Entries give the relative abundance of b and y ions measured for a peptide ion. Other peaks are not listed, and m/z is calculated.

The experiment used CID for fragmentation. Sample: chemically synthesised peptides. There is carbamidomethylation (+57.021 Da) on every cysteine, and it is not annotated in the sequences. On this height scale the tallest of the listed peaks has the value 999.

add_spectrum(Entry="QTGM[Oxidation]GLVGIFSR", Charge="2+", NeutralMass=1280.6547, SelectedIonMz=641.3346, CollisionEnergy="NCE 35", m_z=[230.1135, 262.1510, 287.1350, 339.7003, 396.2423, 409.2194, 434.1704, 491.1919, 498.2708, 522.3035, 526.7815, 577.3054, 579.3250, 604.2759, 678.3933, 703.3444, 760.3658, 791.4774, 848.4988, 873.4499, 995.5342, 1020.5182, 1052.5558, 1107.5503, 1153.6034], int=[39, 90, 9, 4, 14, 722, 25, 14, 56, 83, 45, 75, 999, 88, 533, 88, 23, 71, 197, 118, 26, 33, 169, 22, 29], assignment=["b2", "y2", "b3", "y6²⁺", "y7²⁺", "y3", "b4", "b5", "y9²⁺", "y4", "y10²⁺", "y11²⁺", "y5", "b6", "y6", "b7", "b8", "y7", "y8", "b9", "y9", "b10", "y10", "b11", "y11"])

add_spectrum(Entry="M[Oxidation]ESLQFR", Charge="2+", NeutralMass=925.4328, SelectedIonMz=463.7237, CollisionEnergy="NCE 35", m_z=[175.1190, 277.0853, 282.1686, 322.1874, 325.6847, 364.1173, 390.2060, 450.2459, 477.2014, 563.3300, 605.2599, 650.3621, 752.3284, 779.4046], int=[76, 331, 7, 449, 10, 135, 4, 298, 29, 303, 76, 999, 31, 82], assignment=["y1", "b2", "y4²⁺", "y2", "y5²⁺", "b3", "y6²⁺", "y3", "b4", "y4", "b5", "y5", "b6", "y6"])

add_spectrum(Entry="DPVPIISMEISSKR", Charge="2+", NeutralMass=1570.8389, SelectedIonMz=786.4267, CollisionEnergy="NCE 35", m_z=[303.2139, 312.1554, 390.2459, 409.2082, 425.7262, 469.2422, 477.2780, 522.2922, 525.7842, 582.3263, 590.3621, 630.8527, 635.3763, 680.3868, 699.3708, 719.4046, 722.4083, 728.9133, 850.4451, 853.4488, 937.4772, 982.4914, 1050.5612, 1095.5754, 1163.6453, 1182.6075, 1260.6980, 1269.6395, 1359.7665, 1397.7345, 1456.8192], int=[15, 52, 14, 8, 3, 4, 26, 14, 28, 8, 32, 999, 42, 129, 6, 36, 20, 621, 32, 8, 131, 12, 85, 12, 21, 5, 281, 3, 5, 5, 1], assignment=["y2", "b3", "y3", "b4", "y7²⁺", "y8²⁺", "y4", "b5", "y9²⁺", "y10²⁺", "y5", "y11²⁺", "b6", "y12²⁺", "b13²⁺", "y6", "b7", "y13²⁺", "y7", "b8", "y8", "b9", "y9", "b10", "y10", "b11", "y11", "b12", "y12", "b13", "y13"])

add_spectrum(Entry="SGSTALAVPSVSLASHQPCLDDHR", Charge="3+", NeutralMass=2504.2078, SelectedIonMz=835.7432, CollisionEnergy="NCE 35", m_z=[312.1779, 328.1616, 333.1405, 404.1776, 408.1769, 427.2048, 456.7032, 517.2617, 542.2318, 588.2988, 589.2620, 655.3158, 668.2966, 687.3672, 724.8386, 768.3546, 784.4199, 797.4152, 815.3464, 817.8888, 861.4048, 871.4520, 909.9312, 912.3992, 959.4655, 970.5204, 982.4990, 994.9840, 1040.4578, 1051.5260, 1057.5524, 1087.0446, 1097.5259, 1137.5684, 1166.0553, 1170.6365, 1177.5167, 1181.0845, 1209.5952, 1241.6736, 1264.5487, 1328.7056, 1448.6699, 1465.7645], int=[30, 3, 8, 22, 4, 8, 6, 45, 6, 57, 12, 4, 6, 85, 4, 20, 9, 3, 8, 151, 11, 5, 929, 25, 609, 5, 2, 999, 30, 739, 6, 194, 18, 43, 4, 3, 2, 4, 5, 2, 2, 4, 1, 1], assignment=["y2", "y5²⁺", "b4", "b5", "y6²⁺", "y3", "y7²⁺", "b6", "y4", "b7", "y9²⁺", "y5", "y11²⁺", "b8", "y12²⁺", "y13²⁺", "b9", "b17²⁺", "y6", "y14²⁺", "y15²⁺", "b10", "y16²⁺", "y7", "y17²⁺", "b11", "b20²⁺", "y18²⁺", "y8", "y19²⁺", "b12", "y20²⁺", "b22²⁺", "y21²⁺", "b23²⁺", "b13", "y9", "y22²⁺", "y23²⁺", "b14", "y10", "b15", "y12", "b16"])

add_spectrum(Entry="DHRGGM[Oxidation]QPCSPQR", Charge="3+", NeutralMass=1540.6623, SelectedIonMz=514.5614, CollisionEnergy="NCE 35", m_z=[152.0924, 175.1190, 200.6188, 205.1008, 233.6115, 244.1348, 253.0931, 262.1222, 303.1775, 324.1501, 335.6399, 372.6765, 399.6692, 400.2303, 409.1942, 436.7058, 448.1956, 466.2157, 487.2623, 510.2235, 523.2372, 528.2109, 538.7343, 567.2449, 571.7269, 620.2533, 645.2955, 647.2930, 670.2726, 684.2826, 713.8250, 744.3458, 798.3312, 872.4043, 895.3839, 1133.4827, 1142.4465], int=[2, 63, 21, 16, 13, 19, 74, 15, 70, 16, 130, 622, 999, 999, 80, 89, 61, 45, 719, 22, 53, 107, 24, 66, 129, 87, 340, 212, 206, 126, 13, 810, 218, 22, 4, 3, 2], assignment=["y2²⁺", "y1", "y3²⁺", "b3²⁺", "b4²⁺", "y4²⁺", "b2", "b5²⁺", "y2", "y5²⁺", "b6²⁺", "y6²⁺", "b7²⁺", "y3", "b3", "y7²⁺", "b8²⁺", "b4", "y4", "y8²⁺", "b5", "b9²⁺", "y9²⁺", "y10²⁺", "b10²⁺", "b11²⁺", "y11²⁺", "y5", "b6", "b12²⁺", "y12²⁺", "y6", "b7", "y7", "b8", "y10", "b10"])